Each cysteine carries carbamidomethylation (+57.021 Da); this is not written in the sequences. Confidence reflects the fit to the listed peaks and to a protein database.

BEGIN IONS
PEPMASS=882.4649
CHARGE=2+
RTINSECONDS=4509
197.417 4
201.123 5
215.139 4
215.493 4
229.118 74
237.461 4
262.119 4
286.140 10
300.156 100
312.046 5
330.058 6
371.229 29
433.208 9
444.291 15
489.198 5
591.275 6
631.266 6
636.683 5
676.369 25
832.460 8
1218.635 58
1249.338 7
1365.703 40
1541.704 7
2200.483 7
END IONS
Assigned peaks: [(676.37, "y5"), (1218.64, "y11"), (1365.70, "y12"), (229.12, "b2"), (300.16, "b3"), (201.12, "a2"), (286.14, "int(DAV)"), (371.23, "int(TAVV)"), (433.21, "int(DAVF)")]
ID: IDAVFGDTAVVTEWLK, 90%
Modified residues: none; Monoisotopic mass: 1762.9142 Da; Explained intensity: 78%; Order not fixed by the main ion series: I1-D2, G6-V11, T12-K16

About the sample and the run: Runs appear to be phosphoproteomic analyses (HAMMOC phosphopeptide enrichment) of Klebsiella pneumoniae and a magA-related sample. Protease: trypsin.